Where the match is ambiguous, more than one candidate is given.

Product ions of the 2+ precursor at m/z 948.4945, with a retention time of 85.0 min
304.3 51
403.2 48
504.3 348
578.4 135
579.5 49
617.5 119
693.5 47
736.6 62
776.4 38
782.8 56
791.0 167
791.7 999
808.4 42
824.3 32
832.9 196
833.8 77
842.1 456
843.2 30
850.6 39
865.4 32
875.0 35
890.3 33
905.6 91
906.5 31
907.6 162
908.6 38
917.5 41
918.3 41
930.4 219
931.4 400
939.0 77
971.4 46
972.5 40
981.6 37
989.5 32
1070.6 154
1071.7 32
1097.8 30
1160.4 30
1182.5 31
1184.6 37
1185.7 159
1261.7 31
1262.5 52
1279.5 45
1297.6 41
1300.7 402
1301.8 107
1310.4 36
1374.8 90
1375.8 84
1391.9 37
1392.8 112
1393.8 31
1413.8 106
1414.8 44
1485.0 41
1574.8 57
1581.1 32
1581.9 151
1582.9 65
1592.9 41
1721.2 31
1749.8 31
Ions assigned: {"578.4": "b6-H2O", "693.5": "b7-H2O", "736.6": "y6", "791.7": "y14++", "808.4": "b8-H2O", "832.9": "y15-H2O++", "842.1": "y15++", "850.6": "y7", "907.6": "y8", "908.6": "y8 iso1", "971.4": "b9-H2O", "989.5": "b9", "1070.6": "y9", "1071.7": "y9 iso1", "1185.7": "y10", "1300.7": "y11", "1301.8": "y11 iso1", "1413.8": "y12", "1414.8": "y12 iso1", "1485.0": "y13", "1581.9": "y14", "1582.9": "y14 iso1"}
Sequences that fit:
#1 VNTPAIDDYGNLITVER[Label:13C(6)] | 98%
Mods: a heavy SILAC label on R17
Chemical formula: C76[13C]6H132N22O29
Theoretical neutral mass: 1894.9732 Da
Precursor error: +0.7 ppm
Explained intensity: 54%
Residues the ladder does not order: V1-N2, L12-R17

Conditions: The sample under study is from Saccharomyces cerevisiae. The study seeks yeast proteins whose older copies are preferentially retained by mother cells at division, which may contribute to replicative aging. Virgin G1 cells were grown through one synchronized cycle while newly synthesized proteins were labelled with stable-isotope amino acids; mother and daughter cells were then separated and their proteomes analysed in three datasets, each fractionated. Conditions of this sample: run type: fraction series; material: mother cells; time: one synchronized cell cycle from virgin G1 cells; fraction: 2. Digestion: trypsin. The spectra were recorded on LTQ Orbitrap. Fragments were measured at unit resolution, so match them within 0.5 m/z.